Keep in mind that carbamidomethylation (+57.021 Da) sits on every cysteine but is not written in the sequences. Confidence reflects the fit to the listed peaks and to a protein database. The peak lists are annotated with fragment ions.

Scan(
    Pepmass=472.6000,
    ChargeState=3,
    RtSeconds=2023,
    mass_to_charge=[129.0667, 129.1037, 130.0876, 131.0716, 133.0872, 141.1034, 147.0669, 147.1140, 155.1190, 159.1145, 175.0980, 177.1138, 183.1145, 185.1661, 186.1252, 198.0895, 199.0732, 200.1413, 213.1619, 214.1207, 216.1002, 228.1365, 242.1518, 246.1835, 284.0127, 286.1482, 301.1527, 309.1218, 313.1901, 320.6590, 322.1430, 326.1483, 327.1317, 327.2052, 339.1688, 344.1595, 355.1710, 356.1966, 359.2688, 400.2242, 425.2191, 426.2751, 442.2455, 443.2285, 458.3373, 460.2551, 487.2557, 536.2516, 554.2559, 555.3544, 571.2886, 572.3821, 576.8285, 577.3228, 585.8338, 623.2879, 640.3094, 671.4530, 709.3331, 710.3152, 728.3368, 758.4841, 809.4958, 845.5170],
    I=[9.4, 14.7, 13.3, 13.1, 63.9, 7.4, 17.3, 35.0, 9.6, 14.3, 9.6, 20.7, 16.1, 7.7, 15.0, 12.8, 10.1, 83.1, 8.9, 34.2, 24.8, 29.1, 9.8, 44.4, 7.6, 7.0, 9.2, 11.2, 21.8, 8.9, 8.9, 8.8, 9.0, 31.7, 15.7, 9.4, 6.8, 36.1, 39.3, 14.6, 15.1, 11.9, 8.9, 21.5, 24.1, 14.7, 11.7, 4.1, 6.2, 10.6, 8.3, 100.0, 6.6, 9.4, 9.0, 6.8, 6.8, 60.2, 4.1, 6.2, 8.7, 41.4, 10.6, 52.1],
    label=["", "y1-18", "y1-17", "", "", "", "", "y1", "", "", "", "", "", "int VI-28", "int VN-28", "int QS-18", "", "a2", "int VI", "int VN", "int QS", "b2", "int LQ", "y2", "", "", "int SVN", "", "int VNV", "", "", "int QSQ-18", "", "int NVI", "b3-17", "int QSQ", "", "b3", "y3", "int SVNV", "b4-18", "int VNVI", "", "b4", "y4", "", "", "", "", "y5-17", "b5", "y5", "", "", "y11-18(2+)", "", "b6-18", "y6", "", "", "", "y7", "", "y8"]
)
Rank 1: NLQSQSSVNVIVK [90%]
Mods: none | Formula: C60H106N18O21 | Mass error: +0.1 ppm | Protein match: Dyslexia-associated protein KIAA0319-like protein (KIAA0319L, Q8IZA0) | Position in protein: 674-686 | Protein's organism: Homo sapiens | Observed mass: 1414.778 Da | Residues whose order the peaks leave open: N1-L2

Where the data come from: Derived from Homo sapiens. Digestion was done with trypsin. Fragmentation was carried out by HCD.